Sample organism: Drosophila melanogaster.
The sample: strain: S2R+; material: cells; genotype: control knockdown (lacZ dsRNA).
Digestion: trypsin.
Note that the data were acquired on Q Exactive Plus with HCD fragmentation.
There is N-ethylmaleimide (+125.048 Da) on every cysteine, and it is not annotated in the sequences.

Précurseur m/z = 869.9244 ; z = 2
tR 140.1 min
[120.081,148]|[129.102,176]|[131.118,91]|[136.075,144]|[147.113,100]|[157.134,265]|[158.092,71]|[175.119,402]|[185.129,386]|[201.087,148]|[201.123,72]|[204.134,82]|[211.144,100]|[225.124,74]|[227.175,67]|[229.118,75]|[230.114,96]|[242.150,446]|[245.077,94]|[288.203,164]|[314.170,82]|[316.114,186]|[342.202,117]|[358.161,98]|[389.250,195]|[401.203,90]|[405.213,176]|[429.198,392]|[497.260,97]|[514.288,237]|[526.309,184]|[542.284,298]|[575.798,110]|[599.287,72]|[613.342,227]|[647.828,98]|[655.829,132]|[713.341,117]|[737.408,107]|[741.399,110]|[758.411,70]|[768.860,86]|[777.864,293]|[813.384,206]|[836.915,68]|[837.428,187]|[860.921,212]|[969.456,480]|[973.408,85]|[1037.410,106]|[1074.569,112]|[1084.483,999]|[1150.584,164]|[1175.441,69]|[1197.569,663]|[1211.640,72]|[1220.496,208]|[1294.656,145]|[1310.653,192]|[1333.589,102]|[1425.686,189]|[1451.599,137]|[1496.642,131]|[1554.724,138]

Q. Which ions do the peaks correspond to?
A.
a2 157.134
y1-NH3 158.092
y1 175.119
b2 185.129
int(AE) 201.087
int(DL-CO) 201.123
int(LL) 227.175
int(DL) 229.118
int(ED) 245.077
y2 288.203
b3 314.170
int(AED) 316.114
int(DLL) 342.202
int(EDL) 358.161
y3 389.250
a4 401.203
b4 429.198
a5 514.288
y4 526.309
b5 542.284
y9 2+ 599.287
y5 613.342
y10 2+ 655.829
y11 2+ 713.341
y6 741.399
y12-H2O 2+ 768.860
y12 2+ 777.864
y13 2+ 813.384
precursor-H2O 2+ 860.921
y7 969.456
y8 1084.483
y9 1197.569
y10 1310.653
y11 1425.686
y12 1554.724

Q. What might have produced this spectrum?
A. LAEDLLDCQSHTLR
Conf.: 99%

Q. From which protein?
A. Condensin complex subunit 1 (Cap-D2, Q9VAJ1), residues 324 to 337.

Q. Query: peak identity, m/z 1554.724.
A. m/z 1554.724 = y12; the last 12 residues (EDLLDCQSHTLR), charge 1+.

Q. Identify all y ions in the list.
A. y1, y2, y3, y4, y5, y6, y7, y8, y9, y10, y11, y12 and y13.